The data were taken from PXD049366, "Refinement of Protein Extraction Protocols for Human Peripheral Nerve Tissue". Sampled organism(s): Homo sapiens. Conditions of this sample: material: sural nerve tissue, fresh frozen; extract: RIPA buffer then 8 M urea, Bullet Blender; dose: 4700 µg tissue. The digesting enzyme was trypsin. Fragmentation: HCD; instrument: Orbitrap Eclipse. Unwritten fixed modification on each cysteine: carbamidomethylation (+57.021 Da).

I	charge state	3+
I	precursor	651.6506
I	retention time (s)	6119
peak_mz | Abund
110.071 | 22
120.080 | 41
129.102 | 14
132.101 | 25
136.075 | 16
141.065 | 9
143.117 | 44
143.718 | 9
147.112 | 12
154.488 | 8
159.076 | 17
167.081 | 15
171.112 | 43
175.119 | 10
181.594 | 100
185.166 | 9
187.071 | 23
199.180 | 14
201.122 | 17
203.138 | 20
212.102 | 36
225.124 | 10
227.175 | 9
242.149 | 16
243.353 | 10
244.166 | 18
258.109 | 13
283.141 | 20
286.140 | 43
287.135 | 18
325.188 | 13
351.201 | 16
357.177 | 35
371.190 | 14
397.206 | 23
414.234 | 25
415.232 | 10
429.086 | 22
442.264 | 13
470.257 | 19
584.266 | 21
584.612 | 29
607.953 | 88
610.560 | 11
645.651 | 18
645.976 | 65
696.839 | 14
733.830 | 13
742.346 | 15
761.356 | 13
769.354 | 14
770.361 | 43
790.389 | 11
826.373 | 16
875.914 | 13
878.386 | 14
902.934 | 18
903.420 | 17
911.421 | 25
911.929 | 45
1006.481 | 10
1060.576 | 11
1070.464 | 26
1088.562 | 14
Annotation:
ion	m/z
y1+	132.10
y2+	203.14
y4+	414.23
y14++	742.35
b2+	171.11
b3+	286.14
b4+	357.18
b5+	470.26
b14++	696.84
b15++	770.36
b17++	875.91
b18++	911.42
y4-NH3+	397.21
y14-NH3++	733.83
b15-H2O++	761.36
a2+	143.12
a5+	442.26
p-H2O+++	645.65
p-NH3+++	645.98
internal-AVA	242.15
internal-ADA	258.11
internal-PNA	283.14
internal-TNA	287.14
internal-ADAL	371.19
H immonium	110.07
b18++ M+1	911.93
Assignment: VADALTNAVAHVDDM[+15.9949]PNAL
Estimated probability: 90%
Next best: none close
Modified residues: oxidation on M15
Monoisotopic mass: 1951.9309 Da
Precursor error: -0.5 ppm
Bond coverage: 8 of 18
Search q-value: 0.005
Observed mass: 1951.930 Da
Peptide ends: one end was not made by the enzyme
Order not shown by the fragments: V1-A2, T6-D14, P16-N17